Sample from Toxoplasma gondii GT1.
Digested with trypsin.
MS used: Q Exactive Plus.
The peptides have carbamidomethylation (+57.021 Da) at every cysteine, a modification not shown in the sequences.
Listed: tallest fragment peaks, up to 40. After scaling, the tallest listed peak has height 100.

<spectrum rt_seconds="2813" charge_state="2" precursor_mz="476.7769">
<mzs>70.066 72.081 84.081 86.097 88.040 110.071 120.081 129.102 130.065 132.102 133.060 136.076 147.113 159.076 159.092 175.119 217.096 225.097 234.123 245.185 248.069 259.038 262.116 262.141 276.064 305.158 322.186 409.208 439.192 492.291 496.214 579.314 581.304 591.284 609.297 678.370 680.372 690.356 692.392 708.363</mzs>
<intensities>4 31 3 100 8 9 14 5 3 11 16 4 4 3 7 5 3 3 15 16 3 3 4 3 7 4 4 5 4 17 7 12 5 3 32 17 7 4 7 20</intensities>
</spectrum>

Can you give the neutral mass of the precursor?
951.539 Da, from (m/z − 1.00728) × 2.

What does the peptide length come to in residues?
Number of residues: 9.

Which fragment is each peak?
132.10 -> y1 +L, 245.19 -> y2 +L, 225.10 -> b2 +HS, 439.19 -> b4 +DV, 496.21 -> b5 +G, 609.30 -> b6 +L, 708.36 -> b7 +V, 591.28 -> b6-H2O, 690.36 -> b7-H2O, 581.30 -> a6, 680.37 -> a7, 72.08 -> immonium V, 86.10 -> immonium L/I, 88.04 -> immonium D, 110.07 -> immonium H

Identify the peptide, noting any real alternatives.
HSDVGLVLL, probability 0.99

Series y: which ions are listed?
y1 and y2.